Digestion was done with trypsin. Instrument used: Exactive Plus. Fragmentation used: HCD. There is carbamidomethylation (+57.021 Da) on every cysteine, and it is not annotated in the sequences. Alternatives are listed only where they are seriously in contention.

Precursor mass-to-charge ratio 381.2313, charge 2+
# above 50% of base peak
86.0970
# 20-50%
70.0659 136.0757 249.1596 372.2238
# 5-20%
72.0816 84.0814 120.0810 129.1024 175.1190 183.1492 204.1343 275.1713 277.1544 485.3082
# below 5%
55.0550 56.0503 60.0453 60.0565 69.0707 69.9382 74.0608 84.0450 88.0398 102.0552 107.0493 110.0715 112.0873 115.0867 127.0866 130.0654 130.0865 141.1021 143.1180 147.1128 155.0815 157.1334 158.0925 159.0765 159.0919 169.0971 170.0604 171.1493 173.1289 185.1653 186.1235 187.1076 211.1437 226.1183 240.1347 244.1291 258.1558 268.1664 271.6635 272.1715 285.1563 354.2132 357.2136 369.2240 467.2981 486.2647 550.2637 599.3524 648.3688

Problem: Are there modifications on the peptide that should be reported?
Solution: No, none to report.

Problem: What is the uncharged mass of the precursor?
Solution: (m/z − 1.00728) × 2 = 760.448 Da.

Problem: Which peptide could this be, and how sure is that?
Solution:
1. IYIPAGK - 99%

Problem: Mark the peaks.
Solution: [(70.0659, "P immonium"), (84.0814, "K-NH3 immonium"), (86.0970, "L/I immonium"), (129.1024, "y1-H2O"), (130.0865, "y1-NH3"), (136.0757, "Y immonium"), (141.1021, "internal PA-CO"), (147.1128, "y1"), (169.0971, "internal PA"), (183.1492, "internal IP-CO"), (186.1235, "y2-H2O"), (187.1076, "y2-NH3"), (204.1343, "y2"), (211.1437, "internal IP"), (226.1183, "internal PAG"), (249.1596, "a2"), (275.1713, "y3"), (277.1544, "b2"), (354.2132, "y4-H2O"), (372.2238, "y4"), (485.3082, "y5"), (648.3688, "y6")]

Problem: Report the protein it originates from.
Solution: 4Fe-4S ferredoxin, iron-sulfur binding protein (Moth_0153, Q2RM48), residues 32 to 38.